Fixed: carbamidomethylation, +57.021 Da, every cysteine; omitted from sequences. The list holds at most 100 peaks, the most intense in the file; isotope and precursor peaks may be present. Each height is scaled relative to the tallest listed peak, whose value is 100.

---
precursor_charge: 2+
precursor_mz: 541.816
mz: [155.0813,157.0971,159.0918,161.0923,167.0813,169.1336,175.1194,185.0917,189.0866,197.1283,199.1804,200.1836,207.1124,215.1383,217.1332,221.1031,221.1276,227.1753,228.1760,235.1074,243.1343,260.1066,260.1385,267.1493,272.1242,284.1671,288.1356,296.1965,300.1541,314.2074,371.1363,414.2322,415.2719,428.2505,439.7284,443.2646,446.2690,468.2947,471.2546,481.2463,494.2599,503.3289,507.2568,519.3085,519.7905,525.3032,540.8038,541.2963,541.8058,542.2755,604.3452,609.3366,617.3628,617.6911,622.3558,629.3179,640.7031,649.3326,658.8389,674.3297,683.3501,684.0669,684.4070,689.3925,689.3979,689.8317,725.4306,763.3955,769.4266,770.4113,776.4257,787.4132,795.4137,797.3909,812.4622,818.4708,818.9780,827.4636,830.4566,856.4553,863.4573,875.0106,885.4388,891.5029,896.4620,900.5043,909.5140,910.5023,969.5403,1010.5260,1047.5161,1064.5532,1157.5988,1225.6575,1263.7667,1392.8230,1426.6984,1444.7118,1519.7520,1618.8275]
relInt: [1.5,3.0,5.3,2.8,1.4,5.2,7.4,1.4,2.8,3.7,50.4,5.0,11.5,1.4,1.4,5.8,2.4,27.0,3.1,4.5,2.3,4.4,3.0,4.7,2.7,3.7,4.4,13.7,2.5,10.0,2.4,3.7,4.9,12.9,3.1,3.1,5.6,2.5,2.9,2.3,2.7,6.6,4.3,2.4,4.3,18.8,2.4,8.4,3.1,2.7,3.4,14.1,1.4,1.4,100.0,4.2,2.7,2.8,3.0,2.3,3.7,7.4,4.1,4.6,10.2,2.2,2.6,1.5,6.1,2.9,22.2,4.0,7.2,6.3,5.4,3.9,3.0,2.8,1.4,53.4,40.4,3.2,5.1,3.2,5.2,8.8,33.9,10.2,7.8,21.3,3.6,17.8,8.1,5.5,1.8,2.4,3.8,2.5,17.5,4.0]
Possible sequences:
- ILSFPPPPSK (0.99)
PTMs: none | Formula: C53H83N11O13 | Intensity explained: 40% | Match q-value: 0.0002 | Taxon: Nematostella vectensis | Order not fixed by the main ion series: P7-K10
Peak identities: [(199.18, "a2"), (200.18, "a2 13C"), (227.18, "b2"), (228.18, "b2 13C"), (296.20, "b3-H2O"), (314.21, "b3"), (428.25, "y4"), (443.26, "b4-H2O"), (525.30, "y5"), (604.35, "y6-H2O"), (622.36, "y6"), (769.43, "y7"), (856.46, "y8"), (969.54, "y9")]

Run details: The sample comes from Nematostella vectensis. Digestion protease: trypsin. The mass spectrometer used for acquisition was Q Exactive. Fragment peaks have been charge-reduced to 1+ wherever their charge could be determined.